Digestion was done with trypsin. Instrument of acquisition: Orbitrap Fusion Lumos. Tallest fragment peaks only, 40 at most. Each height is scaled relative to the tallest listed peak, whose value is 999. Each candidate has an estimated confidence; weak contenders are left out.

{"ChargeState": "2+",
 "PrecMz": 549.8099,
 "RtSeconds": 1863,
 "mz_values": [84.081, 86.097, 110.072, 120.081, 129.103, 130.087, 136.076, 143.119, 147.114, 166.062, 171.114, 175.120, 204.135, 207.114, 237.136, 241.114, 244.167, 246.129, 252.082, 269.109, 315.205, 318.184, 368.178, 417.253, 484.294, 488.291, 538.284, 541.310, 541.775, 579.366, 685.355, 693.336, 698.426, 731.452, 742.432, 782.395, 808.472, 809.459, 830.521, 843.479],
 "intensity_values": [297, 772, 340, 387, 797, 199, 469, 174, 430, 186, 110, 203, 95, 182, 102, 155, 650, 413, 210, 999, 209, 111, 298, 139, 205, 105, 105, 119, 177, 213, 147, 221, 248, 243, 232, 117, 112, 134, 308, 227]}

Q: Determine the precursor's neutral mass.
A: The calculation (m/z − 1.00728) × 2 returns 1097.605 Da.

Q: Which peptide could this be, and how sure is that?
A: MHVVAFVAPK, probability 0.99

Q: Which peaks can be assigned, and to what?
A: imm K-NH3 at 84.08, imm H at 110.07, imm F at 120.08, y1-H2O at 129.10, y1-NH3 at 130.09, int VA-CO at 143.12, y1 at 147.11, int VA at 171.11, int HV at 237.14, a2 at 241.11, y2 at 244.17, b2 at 269.11, y3 at 315.21, int VAF at 318.18, b3 at 368.18, int VVAF at 417.25, y9^2 at 484.29, b5 at 538.28, b6 at 685.36, y7 at 731.45, y8 at 830.52
Probable co-eluting peptide: VGHLDNGLTYYIRK (3+), giving y4 at 579.37, b7 at 693.34, y5 at 742.43, y6 at 843.48